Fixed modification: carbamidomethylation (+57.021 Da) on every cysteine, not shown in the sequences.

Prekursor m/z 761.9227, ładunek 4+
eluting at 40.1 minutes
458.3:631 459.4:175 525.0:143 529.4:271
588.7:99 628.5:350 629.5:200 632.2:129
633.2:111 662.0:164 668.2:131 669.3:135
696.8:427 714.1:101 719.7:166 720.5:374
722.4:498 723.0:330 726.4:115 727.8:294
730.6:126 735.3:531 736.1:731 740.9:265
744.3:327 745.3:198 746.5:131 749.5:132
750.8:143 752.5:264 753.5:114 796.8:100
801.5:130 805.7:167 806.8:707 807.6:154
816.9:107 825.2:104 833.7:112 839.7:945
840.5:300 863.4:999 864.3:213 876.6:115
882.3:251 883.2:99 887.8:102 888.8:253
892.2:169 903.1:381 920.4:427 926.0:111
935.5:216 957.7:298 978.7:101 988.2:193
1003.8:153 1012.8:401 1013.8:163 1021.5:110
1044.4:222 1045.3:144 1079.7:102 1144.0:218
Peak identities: 458.3 y4 | 529.4 y5 | 628.5 y6 | 887.8 y8 | 525.0 b10++ | 1044.4 b21++ | 1079.7 b22++ | 935.5 b9 or y19++ | 459.4 y4 M+1
Candidate: VPHFINVAGIQSPGITSSPAIAQMVAGILR
Match confidence: very likely
Competing matches: none close
Modifications: none
Monoisotopic mass: 3043.6641 Da
Error: -0.8 ppm
Intensity explained: 14%
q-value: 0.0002
Measured neutral mass: 3043.662 Da

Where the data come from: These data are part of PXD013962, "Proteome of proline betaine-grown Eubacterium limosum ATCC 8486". The sample analysed here came from Eubacterium limosum. Conditions of this sample: strain: ATCC 8486; material: cells; medium: defined medium with 50 mM proline betaine; treatment: growth substrate proline betaine. Peptides were generated by digestion with trypsin. The mass spectrometer was Orbitrap Fusion. Fragment masses are of low resolution, good to about 0.5 m/z.